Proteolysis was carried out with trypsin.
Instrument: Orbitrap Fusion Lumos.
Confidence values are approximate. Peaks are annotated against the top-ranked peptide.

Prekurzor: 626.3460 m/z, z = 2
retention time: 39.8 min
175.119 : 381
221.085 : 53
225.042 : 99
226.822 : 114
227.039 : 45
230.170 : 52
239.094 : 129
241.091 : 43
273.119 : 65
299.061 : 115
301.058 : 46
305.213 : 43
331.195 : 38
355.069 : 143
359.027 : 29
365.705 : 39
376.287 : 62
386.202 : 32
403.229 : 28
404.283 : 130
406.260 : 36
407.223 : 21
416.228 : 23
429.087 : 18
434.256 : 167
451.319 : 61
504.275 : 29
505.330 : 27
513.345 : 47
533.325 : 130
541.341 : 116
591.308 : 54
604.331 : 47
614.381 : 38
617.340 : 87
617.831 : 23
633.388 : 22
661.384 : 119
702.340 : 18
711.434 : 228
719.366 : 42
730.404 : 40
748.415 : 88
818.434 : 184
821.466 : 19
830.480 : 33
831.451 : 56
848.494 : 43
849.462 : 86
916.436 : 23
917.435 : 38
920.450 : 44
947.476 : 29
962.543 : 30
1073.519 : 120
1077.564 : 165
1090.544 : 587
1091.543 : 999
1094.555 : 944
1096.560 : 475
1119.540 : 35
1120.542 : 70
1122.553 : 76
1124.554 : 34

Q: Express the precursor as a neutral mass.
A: 1250.677 Da, i.e. (m/z − 1.00728) × 2.

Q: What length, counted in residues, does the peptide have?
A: Residues: 8.

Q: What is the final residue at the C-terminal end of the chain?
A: R = arginine.

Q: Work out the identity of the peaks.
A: y1 175.12, y3 403.23, y4 504.28, y5 591.31, y6 719.37, y7 818.43, b1 434.26, b2 533.33, b3 661.38, b4 748.42, b5 849.46, b6 962.54, b7 1077.56, y2-NH3 273.12, y3-NH3 386.20, y6-NH3 702.34, b4-H2O 730.40, b5-H2O 831.45, a1 406.26, a2 505.33, a3 633.39, a5 821.47, precursor-H2O 2+ 617.34, precursor-NH3 2+ 617.83, intact tag 305.21

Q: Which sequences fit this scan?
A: [TMTpro]-EVQSTLDR, 0.99